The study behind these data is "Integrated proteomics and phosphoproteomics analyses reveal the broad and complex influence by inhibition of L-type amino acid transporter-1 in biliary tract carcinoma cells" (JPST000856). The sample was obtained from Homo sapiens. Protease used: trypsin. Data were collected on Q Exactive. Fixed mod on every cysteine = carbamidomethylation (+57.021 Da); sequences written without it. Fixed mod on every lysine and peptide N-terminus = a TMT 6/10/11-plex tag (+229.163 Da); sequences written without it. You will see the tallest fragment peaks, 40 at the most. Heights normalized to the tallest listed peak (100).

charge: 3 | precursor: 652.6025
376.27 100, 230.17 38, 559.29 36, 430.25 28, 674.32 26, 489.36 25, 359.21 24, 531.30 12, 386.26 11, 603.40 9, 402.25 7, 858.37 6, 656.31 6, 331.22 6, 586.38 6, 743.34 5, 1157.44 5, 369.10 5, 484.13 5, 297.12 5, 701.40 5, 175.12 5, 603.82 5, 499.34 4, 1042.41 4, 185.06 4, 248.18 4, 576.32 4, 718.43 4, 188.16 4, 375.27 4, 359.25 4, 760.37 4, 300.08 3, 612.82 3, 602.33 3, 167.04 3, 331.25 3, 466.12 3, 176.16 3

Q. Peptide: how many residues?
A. The peptide has 12 residues.

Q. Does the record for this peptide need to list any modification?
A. Yes (phosphorylation on S5 and phosphorylation on S7).

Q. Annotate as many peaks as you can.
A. 376.27: y1 +K, 489.36: y2 +I, 603.40: y3 +N, 718.43: y4 +D, 359.21: b1 +E, 430.25: b2 +A, 559.29: b3 +E, 674.32: b4 +D, 359.25: y1-NH3, 586.38: y3-NH3, 701.40: y4-NH3, 656.31: b4-H2O, 743.34: b5-H3PO4, 858.37: b6-H3PO4, 331.22: a1, 402.25: a2, 531.30: a3, 230.17: intact tag

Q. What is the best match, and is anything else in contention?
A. EAEDS[Phospho]DS[Phospho]DDNIK (99%)

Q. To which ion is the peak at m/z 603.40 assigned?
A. It is y3 at m/z 603.40: the last 3 residues (NIK), charge 1+.

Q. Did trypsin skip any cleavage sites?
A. No.